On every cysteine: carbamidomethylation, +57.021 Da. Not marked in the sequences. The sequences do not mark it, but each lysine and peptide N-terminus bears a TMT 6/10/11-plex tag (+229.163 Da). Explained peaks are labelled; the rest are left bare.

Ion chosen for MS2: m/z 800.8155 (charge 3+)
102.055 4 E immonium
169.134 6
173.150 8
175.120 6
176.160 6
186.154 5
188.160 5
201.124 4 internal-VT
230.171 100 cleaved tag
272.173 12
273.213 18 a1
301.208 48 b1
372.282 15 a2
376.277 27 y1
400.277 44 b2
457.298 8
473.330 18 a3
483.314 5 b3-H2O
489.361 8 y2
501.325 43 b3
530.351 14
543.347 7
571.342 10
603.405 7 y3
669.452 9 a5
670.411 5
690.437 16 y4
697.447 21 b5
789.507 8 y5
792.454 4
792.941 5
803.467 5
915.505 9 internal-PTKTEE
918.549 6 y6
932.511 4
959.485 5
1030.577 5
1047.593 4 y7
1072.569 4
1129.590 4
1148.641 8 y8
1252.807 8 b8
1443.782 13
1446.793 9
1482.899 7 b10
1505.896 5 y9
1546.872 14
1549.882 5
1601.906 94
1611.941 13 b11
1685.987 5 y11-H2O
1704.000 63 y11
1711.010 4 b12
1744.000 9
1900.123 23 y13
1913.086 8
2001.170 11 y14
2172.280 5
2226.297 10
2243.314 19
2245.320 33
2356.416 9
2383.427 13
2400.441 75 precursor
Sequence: AVTPVPTKTEEVSNLK
Chance of being right: 99%
Formula: C99[13C]12H189N22[15N]3O32; Theoretical neutral mass: 2399.4244 Da; Precursor mass error: +0.1 ppm; Bond coverage: 13 of 15; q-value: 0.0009; Protein: La-related protein 1 (LARP1, Q6PKG0); Protein positions: 524-539; Residues the ladder does not order: P4-V5, P6-T7

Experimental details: The biological source of the sample is Homo sapiens. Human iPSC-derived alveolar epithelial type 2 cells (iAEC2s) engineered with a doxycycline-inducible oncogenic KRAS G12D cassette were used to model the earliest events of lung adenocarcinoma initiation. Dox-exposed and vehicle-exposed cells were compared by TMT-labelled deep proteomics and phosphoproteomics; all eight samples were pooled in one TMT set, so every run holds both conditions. The sample: strain: iPSC line with NKX2-1 GFP and SFTPC tdTomato reporters; material: iPSC-derived alveolar epithelial type 2 cells; genotype: doxycycline-inducible KRAS G12D in AAVS1; extract: whole proteome; tmt mix: doxycycline vs vehicle. The proteins underwent trypsin digestion. The spectra were recorded on Q Exactive HF-X. These are deconvoluted peaks, so an ion of higher charge, the precursor included, can appear at its 1+ m/z.